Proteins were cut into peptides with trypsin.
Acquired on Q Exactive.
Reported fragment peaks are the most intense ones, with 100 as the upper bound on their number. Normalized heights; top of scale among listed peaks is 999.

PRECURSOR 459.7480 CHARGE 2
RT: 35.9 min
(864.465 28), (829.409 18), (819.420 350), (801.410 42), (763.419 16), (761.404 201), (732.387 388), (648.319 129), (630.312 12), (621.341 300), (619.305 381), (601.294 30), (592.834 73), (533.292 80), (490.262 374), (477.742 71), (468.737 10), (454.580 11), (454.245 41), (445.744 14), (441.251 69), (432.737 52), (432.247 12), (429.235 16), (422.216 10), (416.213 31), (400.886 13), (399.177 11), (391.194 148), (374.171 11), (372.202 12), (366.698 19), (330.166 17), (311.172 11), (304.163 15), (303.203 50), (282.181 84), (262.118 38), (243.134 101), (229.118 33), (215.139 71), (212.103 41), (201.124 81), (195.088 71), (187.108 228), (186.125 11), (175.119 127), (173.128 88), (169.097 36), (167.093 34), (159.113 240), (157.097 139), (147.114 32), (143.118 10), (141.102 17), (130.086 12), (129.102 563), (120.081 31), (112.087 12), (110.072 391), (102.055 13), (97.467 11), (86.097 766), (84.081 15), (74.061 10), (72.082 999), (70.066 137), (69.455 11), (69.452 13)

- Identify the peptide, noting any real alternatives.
  VSLEVSER (99%)

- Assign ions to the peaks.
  {"175.119": "y1 +R", "304.163": "y2 +E", "391.194": "y3 +S", "490.262": "y4 +V", "619.305": "y5 +E", "732.387": "y6 +L", "366.698": "y6^2", "819.420": "y7 +S", "187.108": "b2 +VS", "429.235": "b4 +LE", "374.171": "y3-17", "601.294": "y5-18", "801.410": "y7-18", "169.097": "b2-18", "282.181": "b3-18", "159.113": "a2", "173.128": "int SL-28", "201.124": "int SL", "215.139": "int LE-28", "229.118": "int EV", "243.134": "int LE", "330.166": "int SLE", "72.082": "Imm-V", "86.097": "Imm-L/I", "102.055": "Imm-E", "112.087": "Imm-R-17"}

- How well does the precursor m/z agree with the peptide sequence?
  The calculated value is m/z 459.7482, and the resulting error is -0.4 ppm.